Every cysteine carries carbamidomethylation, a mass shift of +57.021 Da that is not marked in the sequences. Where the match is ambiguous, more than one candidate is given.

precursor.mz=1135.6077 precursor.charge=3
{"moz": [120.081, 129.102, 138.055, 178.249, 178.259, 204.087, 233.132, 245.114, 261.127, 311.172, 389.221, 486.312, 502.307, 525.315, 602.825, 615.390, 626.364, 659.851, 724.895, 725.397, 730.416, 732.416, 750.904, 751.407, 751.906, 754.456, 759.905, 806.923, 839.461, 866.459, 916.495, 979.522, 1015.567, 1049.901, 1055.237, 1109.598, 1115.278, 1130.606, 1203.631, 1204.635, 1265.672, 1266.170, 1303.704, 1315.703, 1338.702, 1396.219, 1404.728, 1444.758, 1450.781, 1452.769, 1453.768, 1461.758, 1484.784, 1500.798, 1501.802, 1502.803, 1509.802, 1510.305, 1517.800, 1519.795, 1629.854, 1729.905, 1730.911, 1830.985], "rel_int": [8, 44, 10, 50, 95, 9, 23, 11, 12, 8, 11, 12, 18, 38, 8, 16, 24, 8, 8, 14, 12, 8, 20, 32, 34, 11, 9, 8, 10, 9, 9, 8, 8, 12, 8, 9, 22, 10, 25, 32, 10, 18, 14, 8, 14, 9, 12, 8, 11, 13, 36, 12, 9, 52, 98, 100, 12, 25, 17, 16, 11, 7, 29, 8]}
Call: M[+15.9949]LKLLDFGSLSNLQVTQPTVGMNFKTPRGPV (confidence 0.90)
Elemental formula: C152H250N40O44S2 | Monoisotopic mass: 3403.7996 Da | Share of listed intensity explained: 33% | Species: Homo sapiens | Measured neutral mass: 3403.801 Da | Residues the ladder does not order: M1-L2, F7-L13, Q14-V15, T16-Q17, P18-V20, G21-M22, N23-F24, P27-V31
Marked peaks:
ion	m/z
y(14)	1500.798
y(5)	525.315
y(14) 2+ 2nd isotope	751.906
y(14) 2+ isotope	751.407
b(11)-NH3	1204.635
y(11)	1203.631
y(6)	626.364
a(2)	233.132
y(14) 2+	750.904
b(4)	502.307
b(5)	615.390
b(13) 2+ isotope	725.397
b(6)	730.416
b(2)	261.127
b(3)	389.221
y(7)	754.456
b(8)-H2O	916.495
F immonium	120.081
y(9)	1015.567
b(13) 2+	724.895
y(16)	1729.905

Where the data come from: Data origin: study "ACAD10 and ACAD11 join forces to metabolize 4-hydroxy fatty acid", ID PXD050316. The sample under study is from Homo sapiens. Experimental condition: material: cell lysate affinity pull-down; extract: anti-HA pull-down. The protein sample was treated with Glu-C for digestion. The mass spectrometer used was Orbitrap Fusion Lumos, with HCD as the fragmentation method.